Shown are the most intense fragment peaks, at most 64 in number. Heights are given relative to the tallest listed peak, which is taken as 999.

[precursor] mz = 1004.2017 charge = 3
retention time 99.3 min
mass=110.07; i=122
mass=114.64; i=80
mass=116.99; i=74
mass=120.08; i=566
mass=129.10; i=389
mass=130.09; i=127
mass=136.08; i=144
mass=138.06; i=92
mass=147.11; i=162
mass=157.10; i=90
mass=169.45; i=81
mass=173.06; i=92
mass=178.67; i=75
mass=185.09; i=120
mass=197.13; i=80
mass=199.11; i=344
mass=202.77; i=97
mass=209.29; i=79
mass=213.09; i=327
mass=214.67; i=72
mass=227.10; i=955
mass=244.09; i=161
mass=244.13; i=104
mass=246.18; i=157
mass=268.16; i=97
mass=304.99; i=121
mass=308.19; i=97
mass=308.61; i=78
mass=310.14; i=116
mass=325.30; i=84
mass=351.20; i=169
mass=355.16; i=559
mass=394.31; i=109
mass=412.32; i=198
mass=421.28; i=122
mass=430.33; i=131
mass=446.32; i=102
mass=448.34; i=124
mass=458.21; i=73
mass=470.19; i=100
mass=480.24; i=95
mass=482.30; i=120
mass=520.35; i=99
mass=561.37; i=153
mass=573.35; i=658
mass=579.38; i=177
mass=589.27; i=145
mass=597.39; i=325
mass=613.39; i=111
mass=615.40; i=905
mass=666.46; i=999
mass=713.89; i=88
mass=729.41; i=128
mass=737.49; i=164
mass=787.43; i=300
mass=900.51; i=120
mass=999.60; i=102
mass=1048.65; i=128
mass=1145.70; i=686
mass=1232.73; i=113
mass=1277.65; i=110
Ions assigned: 147.11 [y1 +K], 246.18 [y2 +V], 666.46 [y6], 737.49 [y7 +A], 1048.65 [y10 +PDV], 1145.70 [y11 +P], 573.35 [y11 2+], 1232.73 [y12 +S], 173.06 [b2 +DG], 244.09 [b3 +A], 470.19 [b5 +PE], 129.10 [y1-H2O], 130.09 [y1-NH3], 268.16 [PGL internal], 308.19 [PPL internal], 310.14 [PPD internal], 355.16 [PEQ internal], 480.24 [PPDVA internal], 482.30 [PGLTL internal], 520.35 [PPLLV internal], 120.08 [immonium F]
Putative peptide: DGAPEPGLTLPDLPEQFSPPDVAPPLLVK at M+1
Chance of being right: 90%
Matched intensity: 45%
Bonds covered: 10 of 28
From protein: Phosphatidylinositol 3-kinase regulatory subunit beta (PIK3R2, O00459)
Protein positions: 102-130
Precursor neutral mass: 3009.583 Da (M+1 peak)

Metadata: Taxon: Homo sapiens. Sample conditions: material: colon tissue; method: LC-MS/MS, Q Exactive HF. Digestion: trypsin. MS/MS fragmentation: HCD.